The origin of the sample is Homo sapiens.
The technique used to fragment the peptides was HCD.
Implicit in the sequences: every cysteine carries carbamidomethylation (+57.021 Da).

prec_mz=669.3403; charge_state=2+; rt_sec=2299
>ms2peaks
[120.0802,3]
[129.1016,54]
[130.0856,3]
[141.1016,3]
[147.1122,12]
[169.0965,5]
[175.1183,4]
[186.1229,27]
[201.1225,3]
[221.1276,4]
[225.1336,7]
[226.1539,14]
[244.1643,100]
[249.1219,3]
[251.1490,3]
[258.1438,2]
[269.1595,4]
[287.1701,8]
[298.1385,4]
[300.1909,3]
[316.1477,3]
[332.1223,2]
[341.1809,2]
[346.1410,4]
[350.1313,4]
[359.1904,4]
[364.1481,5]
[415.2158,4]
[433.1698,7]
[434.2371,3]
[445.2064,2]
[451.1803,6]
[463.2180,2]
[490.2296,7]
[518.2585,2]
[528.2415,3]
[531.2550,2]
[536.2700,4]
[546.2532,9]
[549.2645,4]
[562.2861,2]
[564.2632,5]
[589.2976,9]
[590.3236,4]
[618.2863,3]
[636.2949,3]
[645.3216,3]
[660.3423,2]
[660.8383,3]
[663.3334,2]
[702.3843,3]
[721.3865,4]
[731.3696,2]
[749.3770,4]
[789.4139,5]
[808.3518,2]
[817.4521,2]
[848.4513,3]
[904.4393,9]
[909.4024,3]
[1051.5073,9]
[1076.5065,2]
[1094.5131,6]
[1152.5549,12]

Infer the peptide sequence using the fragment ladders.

Since the precursor at m/z 669.3403 has charge 2+, its neutral mass is 1336.666 Da.

Stepping through the y ions from the C-terminus, beginning from water plus a proton (19.018):
y1 147.1122: +128.0944 = K
y2 244.1643: +97.0521 = P
y3 359.1904: +115.0261 = D
y4 490.2296: +131.0392 = M
y5 589.2976: +99.0680 = V
y6 702.3843: +113.0867 = L/I
y7 789.4139: +87.0296 = S
y8 904.4393: +115.0254 = D
y9 1051.5073: +147.0680 = F
y10 1152.5549: +101.0476 = T
Delta (MH+ - last y): 185.12 = tentatively G + K, order unknown

Start at 1.007 (a proton) and follow the b series from the N-terminus:
b2 186.1229: +185.1156 = tentatively G + K, order unknown
b3 287.1701: +101.0472 = T
b4 434.2371: +147.0670 = F
b5 549.2645: +115.0274 = D
b6 636.2949: +87.0304 = S
b7 749.3770: +113.0821 = L/I
b8 848.4513: +99.0743 = V
b10 1094.5131: +246.0618 = tentatively D + M, order unknown
Delta (MH+ - H2O - last b): 225.15 = tentatively K + P, order unknown

That gives [185.1156]TFDSLVMDPK; these steps do not settle the rest. I and L are not distinguished.

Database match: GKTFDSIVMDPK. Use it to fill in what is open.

- GK: calculated 185.116, observed 185.1156
Peptide mass: 1336.670 Da (calculated).

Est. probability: 0.99
Ions assigned:
| m/z | ion |
|---|---|
| 147.1122 | y1 +K |
| 244.1643 | y2 +P |
| 359.1904 | y3 +D |
| 490.2296 | y4 +M |
| 589.2976 | y5 +V |
| 702.3843 | y6 +I |
| 789.4139 | y7 +S |
| 904.4393 | y8 +D |
| 1051.5073 | y9 +F |
| 1152.5549 | y10 +T |
| 186.1229 | b2 +GK |
| 287.1701 | b3 +T |
| 434.2371 | b4 +F |
| 549.2645 | b5 +D |
| 636.2949 | b6 +S |
| 749.3770 | b7 +I |
| 848.4513 | b8 +V |
| 1094.5131 | b10 +MD |
| 129.1016 | y1-H2O |
| 130.0856 | y1-NH3 |
| 226.1539 | y2-H2O |
| 341.1809 | y3-H2O |
| 169.0965 | b2-NH3 |
| 269.1595 | b3-H2O |
| 531.2550 | b5-H2O |
| 618.2863 | b6-H2O |
| 731.3696 | b7-H2O |
| 1076.5065 | b10-H2O |
| 721.3865 | a7 |
| 201.1225 | internal SI |
| 221.1276 | internal TF-CO |
| 249.1219 | internal TF |
| 298.1385 | internal DSI-H2O |
| 300.1909 | internal SIV |
| 316.1477 | internal DSI |
| 332.1223 | internal FDS-H2O |
| 346.1410 | internal VMD |
| 350.1313 | internal FDS |
| 364.1481 | internal TFD |
| 415.2158 | internal DSIV |
| 451.1803 | internal TFDS |
| 463.2180 | internal FDSI |
| 120.0802 | imm F |